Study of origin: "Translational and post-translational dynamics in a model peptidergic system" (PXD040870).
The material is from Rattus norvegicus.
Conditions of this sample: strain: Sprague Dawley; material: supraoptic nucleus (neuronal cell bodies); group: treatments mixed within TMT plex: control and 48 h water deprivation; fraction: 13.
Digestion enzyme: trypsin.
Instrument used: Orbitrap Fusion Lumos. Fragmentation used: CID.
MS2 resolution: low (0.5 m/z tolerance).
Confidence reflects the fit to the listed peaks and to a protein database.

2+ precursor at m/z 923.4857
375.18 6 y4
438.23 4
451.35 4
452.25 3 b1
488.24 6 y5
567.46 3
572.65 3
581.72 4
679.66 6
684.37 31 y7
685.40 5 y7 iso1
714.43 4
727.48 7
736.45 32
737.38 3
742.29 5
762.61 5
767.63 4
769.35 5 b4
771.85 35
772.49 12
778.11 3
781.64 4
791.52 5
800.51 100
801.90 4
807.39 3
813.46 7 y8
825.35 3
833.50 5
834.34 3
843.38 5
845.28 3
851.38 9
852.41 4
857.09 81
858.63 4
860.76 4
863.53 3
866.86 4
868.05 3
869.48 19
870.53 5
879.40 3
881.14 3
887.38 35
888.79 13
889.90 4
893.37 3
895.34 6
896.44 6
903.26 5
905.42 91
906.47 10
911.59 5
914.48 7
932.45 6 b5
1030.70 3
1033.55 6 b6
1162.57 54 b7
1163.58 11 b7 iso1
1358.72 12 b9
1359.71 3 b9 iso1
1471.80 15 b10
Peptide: [TMTpro]-FGPYYTEPVIAGLD (0.99)
Chemical formula: C82[13C]7H129N15[15N]2O25 | Observed mass: 1844.957 Da | Order not fixed by the main ion series: G2-Y4, P8-V9, A11-D14